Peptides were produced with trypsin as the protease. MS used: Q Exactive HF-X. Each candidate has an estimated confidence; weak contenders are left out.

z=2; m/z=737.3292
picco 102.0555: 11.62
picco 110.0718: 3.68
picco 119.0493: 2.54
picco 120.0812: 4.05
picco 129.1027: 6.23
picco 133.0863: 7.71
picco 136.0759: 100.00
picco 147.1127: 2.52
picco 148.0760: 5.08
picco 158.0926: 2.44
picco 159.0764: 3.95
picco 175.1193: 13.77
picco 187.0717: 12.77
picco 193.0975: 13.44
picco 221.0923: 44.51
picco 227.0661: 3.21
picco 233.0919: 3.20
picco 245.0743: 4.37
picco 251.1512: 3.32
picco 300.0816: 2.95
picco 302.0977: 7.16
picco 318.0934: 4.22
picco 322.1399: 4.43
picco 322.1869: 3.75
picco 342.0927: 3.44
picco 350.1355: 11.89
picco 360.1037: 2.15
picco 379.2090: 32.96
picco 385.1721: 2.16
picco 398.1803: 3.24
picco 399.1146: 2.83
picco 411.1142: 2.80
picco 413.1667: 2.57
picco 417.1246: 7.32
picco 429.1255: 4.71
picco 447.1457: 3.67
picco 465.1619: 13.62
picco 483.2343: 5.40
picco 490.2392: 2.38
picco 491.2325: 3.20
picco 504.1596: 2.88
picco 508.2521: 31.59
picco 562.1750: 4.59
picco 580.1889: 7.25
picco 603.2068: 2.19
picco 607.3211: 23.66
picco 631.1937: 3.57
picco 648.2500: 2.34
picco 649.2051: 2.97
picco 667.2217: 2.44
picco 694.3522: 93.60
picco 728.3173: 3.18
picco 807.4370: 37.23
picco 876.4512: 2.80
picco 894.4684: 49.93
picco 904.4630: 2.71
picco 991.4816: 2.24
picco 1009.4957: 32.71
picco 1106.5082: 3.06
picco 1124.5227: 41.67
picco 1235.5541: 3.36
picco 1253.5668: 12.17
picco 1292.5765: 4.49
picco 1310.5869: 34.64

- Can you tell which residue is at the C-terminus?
  R, that is, arginine.

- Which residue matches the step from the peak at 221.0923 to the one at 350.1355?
  Taking the difference yields 129.0432, in agreement with glutamate (E), residue mass 129.0426.

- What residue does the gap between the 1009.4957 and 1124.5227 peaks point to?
  The residue mass of asparagine (N) with deamidation is 115.0269, which matches the gap of 115.0270.

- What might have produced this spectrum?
  YGEN[Deamidated]DSLSVEGFR
Estimated probability: 99%

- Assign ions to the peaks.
  136.0759 = immonium Y, 694.3522 = y6, 894.4684 = y8, 221.0923 = b2, 1124.5227 = y10, 807.4370 = y7, 1310.5869 = y12, 379.2090 = y3, 1009.4957 = y9, 508.2521 = y4, 607.3211 = y5, 175.1193 = y1, 465.1619 = b4, 193.0975 = a2, 187.0717 = internal-GE, 1253.5668 = y11, 350.1355 = b3, 102.0555 = immonium E, 417.1246 = internal-GEN[Deamidated]D, 580.1889 = b5, 302.0977 = internal-GEN[Deamidated], 562.1750 = b5-H2O, 1292.5765 = y12-H2O, 322.1399 = a3, 318.0934 = internal-N[Deamidated]DS, 120.0812 = immonium F, 159.0764 = internal-GE-CO, 322.1869 = y2, 342.0927 = internal-EN[Deamidated]D-H2O, 1235.5541 = y11-H2O, 728.3173 = precursor-H2O²⁺, 1106.5082 = y10-H2O, 649.2051 = b6-H2O, 300.0816 = internal-N[Deamidated]DS-H2O, 876.4512 = y8-H2O, 158.0926 = y1-NH3, 667.2217 = b6, 490.2392 = y4-H2O, 991.4816 = y9-H2O, 360.1037 = internal-EN[Deamidated]D

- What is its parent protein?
  Zinc transporter ZIP6 (Slc39a6, A0A8C2M8B5), residues 65 to 77 (other genes whose proteins hold it: 1).

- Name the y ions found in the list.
  y1, y2, y3, y4, y5, y6, y7, y8, y9, y10, y11 and y12.

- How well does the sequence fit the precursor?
  The calculated value is m/z 737.3283, and the resulting error is +1.3 ppm.